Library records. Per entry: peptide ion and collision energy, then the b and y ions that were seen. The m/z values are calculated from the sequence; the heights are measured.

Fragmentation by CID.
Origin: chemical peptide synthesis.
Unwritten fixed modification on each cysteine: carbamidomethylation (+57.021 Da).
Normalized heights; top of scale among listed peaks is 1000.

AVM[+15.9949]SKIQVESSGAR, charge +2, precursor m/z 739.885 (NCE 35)
246.156	6 y2
303.178	23 y3
318.148	114 b3
353.180	4 y7++
390.210	50 y4
405.180	57 b4
417.209	6 y8++
437.247	12 b8++
477.242	223 y5
533.275	114 b5
537.799	92 y10++
545.284	11 b10++
581.315	84 y11++
606.284	256 y6
617.311	16 b12++
646.359	225 b6
652.829	13 b13++
654.832	577 y12++
704.367	109 y13++
705.353	263 y7
774.418	62 b7
833.411	611 y8
873.486	89 b8
946.495	1000 y9
1002.529	70 b9
1074.590	92 y10
1089.561	25 b10
1161.622	216 y11
1176.593	20 b11
1233.614	7 b12
1304.651	15 b13
1308.658	29 y12
1407.726	1 y13

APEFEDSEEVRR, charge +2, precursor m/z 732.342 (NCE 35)
298.140	83 b3
331.220	14 y2
388.206	229 y6++
430.288	146 y3
445.208	150 b4
445.720	150 y7++
510.241	34 y8++
559.331	178 y4
574.251	131 b5
583.775	805 y9++
645.286	29 b11++
648.297	381 y10++
688.374	233 y5
689.278	806 b6
696.823	286 y11++
775.406	1000 y6
776.310	208 b7
890.433	146 y7
905.352	39 b8
1019.475	21 y8
1034.395	88 b9
1133.463	35 b10
1166.544	58 y9
1289.564	243 b11
1295.586	15 y10

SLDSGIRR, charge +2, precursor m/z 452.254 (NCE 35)
175.119	89 y1
201.123	42 b2
251.166	16 y4++
294.682	1000 y5++
316.150	22 b3
331.220	13 y2
352.196	65 y6++
365.198	5 b7++
403.182	5 b4
408.738	33 y7++
444.304	29 y3
460.204	2 b5
501.326	13 y4
573.288	4 b6
588.358	21 y5
703.385	31 y6
729.389	89 b7
816.469	2 y7

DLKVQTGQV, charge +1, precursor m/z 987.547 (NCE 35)
303.166	15 y3
357.213	39 b3
404.214	88 y4
456.282	265 b4
532.273	341 y5
584.340	482 b5
631.341	265 y6
685.388	385 b6
742.409	295 b7
759.436	530 y7
870.468	1000 b8
872.520	874 y8

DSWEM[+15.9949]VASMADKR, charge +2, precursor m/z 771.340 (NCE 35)
303.214	797 y2
354.179	61 y6++
389.146	69 b3
418.241	76 y3
439.232	52 y8++
489.278	97 y4
518.188	150 b4
577.271	260 y10++
620.318	164 y5
665.224	215 b5
670.310	450 y11++
684.284	106 b12++
707.350	942 y6
713.826	1000 y12++
764.292	153 b6
778.388	633 y7
835.329	66 b7
877.456	382 y8
922.361	149 b8
1024.491	439 y9
1053.402	205 b9
1124.439	98 b10
1153.534	176 y10
1239.466	214 b11
1339.613	20 y11
1367.561	97 b12

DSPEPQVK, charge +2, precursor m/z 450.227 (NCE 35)
147.113	27 y1
203.066	51 b2
236.150	1 y4++
246.181	19 y2
300.119	3 b3
349.198	1000 y6++
374.240	2 y3
392.714	13 y7++
429.162	25 b4
471.293	139 y4
526.214	1 b5
600.335	20 y5
654.273	5 b6
697.388	140 y6
753.341	16 b7
784.420	1 y7

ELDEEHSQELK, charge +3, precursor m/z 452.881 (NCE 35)
147.113	8 y1
195.123	2 y3++
243.134	9 b2
259.153	6 y4++
260.197	41 y2
302.669	8 y5++
358.161	2 b3
371.198	155 y6++
377.156	3 b6++
389.239	28 y3
420.672	9 b7++
435.719	984 y7++
487.203	4 b4
500.241	639 y8++
517.298	7 y4
549.223	239 b9++
557.754	1000 y9++
604.330	19 y5
614.296	15 y10++
616.246	1 b5
741.389	1 y6
840.337	1 b7
870.432	1 y7

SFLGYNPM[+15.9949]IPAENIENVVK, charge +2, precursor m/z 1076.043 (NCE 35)
345.250	4 y3
348.192	5 b3
405.213	10 b4
459.293	22 y4
508.275	3 y9++
556.801	2 y10++
568.277	21 b5
588.335	24 y5
613.343	2 y11++
682.320	68 b6
686.861	2 y12++
701.419	13 y6
735.387	57 y13++
779.372	5 b7
792.409	82 y14++
815.462	46 y7
873.940	9 y15++
926.408	40 b8
944.505	23 y8
958.993	96 y17++
1015.542	15 y9
1032.527	3 y18++
1039.492	330 b9
1112.595	1000 y10
1136.544	4 b10
1207.582	10 b11
1225.679	82 y11
1336.624	11 b12
1372.714	20 y12
1450.667	4 b13
1469.767	499 y13
1563.751	11 b14
1583.810	96 y14
1692.794	9 b15
1746.873	2 y15
1803.895	5 y16
1806.837	3 b16
1905.905	7 b17